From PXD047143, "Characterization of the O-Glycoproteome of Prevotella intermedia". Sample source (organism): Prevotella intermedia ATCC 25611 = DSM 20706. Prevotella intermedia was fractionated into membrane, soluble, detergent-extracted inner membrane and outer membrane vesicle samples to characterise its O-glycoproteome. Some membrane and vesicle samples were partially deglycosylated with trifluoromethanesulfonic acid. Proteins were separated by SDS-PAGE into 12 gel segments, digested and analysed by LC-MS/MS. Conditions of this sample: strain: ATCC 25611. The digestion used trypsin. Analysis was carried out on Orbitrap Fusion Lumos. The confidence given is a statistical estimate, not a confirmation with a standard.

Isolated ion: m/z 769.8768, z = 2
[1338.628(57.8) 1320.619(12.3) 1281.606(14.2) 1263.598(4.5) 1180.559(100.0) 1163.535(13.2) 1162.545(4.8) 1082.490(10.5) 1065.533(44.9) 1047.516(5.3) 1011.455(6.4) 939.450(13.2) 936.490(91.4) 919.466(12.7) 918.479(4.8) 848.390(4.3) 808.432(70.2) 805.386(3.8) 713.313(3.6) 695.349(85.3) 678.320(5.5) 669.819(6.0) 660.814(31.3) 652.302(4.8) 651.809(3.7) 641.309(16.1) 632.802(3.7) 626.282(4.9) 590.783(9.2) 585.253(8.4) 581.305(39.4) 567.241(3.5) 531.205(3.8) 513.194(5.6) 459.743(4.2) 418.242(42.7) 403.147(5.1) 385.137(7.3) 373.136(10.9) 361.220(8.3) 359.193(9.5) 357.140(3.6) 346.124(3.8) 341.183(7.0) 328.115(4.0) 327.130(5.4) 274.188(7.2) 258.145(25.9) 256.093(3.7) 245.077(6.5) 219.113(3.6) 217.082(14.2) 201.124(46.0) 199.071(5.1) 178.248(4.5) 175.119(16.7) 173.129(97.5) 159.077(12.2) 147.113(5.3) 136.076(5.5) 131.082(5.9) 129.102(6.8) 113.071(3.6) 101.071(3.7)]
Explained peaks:
ion	m/z
y1	175.119
y2	274.188
y3	361.220
y4	418.242
y5	581.305
y6	695.349
y7	808.432
y8	936.490
y9	1065.533
y10	1180.559
y10^2+	590.783
y11	1281.606
y11^2+	641.309
y12	1338.628
y12^2+	669.819
b2	201.124
b3	258.145
b4	359.193
y6-NH3	678.320
y8-H2O	918.479
y8-NH3	919.466
y8-H2O^2+	459.743
y9-H2O	1047.516
y10-H2O	1162.545
y10-NH3	1163.535
y11-H2O	1263.598
y12-H2O	1320.619
y12-H2O^2+	660.814
b4-H2O	341.183
b6-H2O	585.253
b7-H2O	713.313
a2	173.129
int(GT-CO)	131.082
int(GT)	159.077
int(TN(deam)-H2O)	199.071
int(TN(deam))	217.082
int(N(deam)E)	245.077
int(TN(deam)E-H2O)	328.115
int(TN(deam)E)	346.124
int(N(deam)EQ)	373.136
int(GTN(deam)E)	403.147
Imm-Q	101.071
Imm-Y	136.076
Peptide: SLGTN(deam)EQLNYGSVR [0.99]
Chemical formula: C64H103N19O25
Precursor error: +1.2 ppm
Matched intensity: 90%
Bond coverage: 12 of 13
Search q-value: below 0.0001
Observed mass: 1537.739 Da
Residues whose order the peaks leave open: S1-L2